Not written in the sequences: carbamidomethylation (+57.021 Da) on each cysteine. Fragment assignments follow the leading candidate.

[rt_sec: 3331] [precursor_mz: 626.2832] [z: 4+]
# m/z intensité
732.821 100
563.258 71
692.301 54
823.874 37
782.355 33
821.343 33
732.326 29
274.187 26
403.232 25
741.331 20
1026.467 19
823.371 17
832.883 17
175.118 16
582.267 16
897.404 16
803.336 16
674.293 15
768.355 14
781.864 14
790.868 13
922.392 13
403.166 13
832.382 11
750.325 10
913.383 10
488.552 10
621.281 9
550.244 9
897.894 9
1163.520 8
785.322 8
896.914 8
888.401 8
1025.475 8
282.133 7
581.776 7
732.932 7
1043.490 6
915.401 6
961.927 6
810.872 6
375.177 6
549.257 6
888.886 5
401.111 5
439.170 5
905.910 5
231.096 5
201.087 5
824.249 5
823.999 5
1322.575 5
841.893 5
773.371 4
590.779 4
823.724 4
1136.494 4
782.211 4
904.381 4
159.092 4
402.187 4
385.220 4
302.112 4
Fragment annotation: y1 = 175.118; y2 = 274.187; y3 = 403.232; y4 = 563.258; y4^2 = 282.133; y5 = 692.301; y6 = 821.343; y7 = 922.392; y9 = 1136.494; y10 = 1322.575; b9 = 1043.490; b10^2 = 590.779; b12^2 = 741.331; b13^2 = 790.868; b15^2 = 905.910; y3-18 = 385.220; y5-18 = 674.293; y6-18 = 803.336; y7-18 = 904.381; b4-18 = 402.187; b5-18 = 549.257; b5-17 = 550.244; b6-17 = 621.281; b7-17 = 750.325; b8-17 = 913.383; b9-18 = 1025.475; b9-17 = 1026.467; b10-17 = 1163.520; b10-18^2 = 581.776; b10-17^2 = 582.267; b12-18^2 = 732.326; b12-17^2 = 732.821; b13-18^2 = 781.864; b13-17^2 = 782.355; b14-18^2 = 832.382; b14-17^2 = 832.883; b15-18^2 = 896.914; b15-17^2 = 897.404; AE internal = 201.087; TE internal = 231.096; WD internal = 302.112; HWD internal = 439.170; Imm-W = 159.092
Assignment: QGPHFAEYLHWDVTEECEVR (very high)
Molecular formula: C111H156N30O35S; Theoretical neutral mass: 2501.1070 Da; Error: -1.3 ppm; Matched intensity: 79%; Cleavages seen: 11 of 19; Protein: Myomesin 2 (Myom2, Q14BI5); Protein positions: 1128-1147; Precursor neutral mass: 2501.104 Da

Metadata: Derived from Mus musculus. Recorded for this sample: material: tibialis anterior muscle (pooled); extract: diGly (K-ε-GG) ubiquitin remnant peptide enrichment. The proteins had been digested by trypsin. Tandem mass spectra were obtained on Orbitrap Fusion Lumos by means of HCD fragmentation.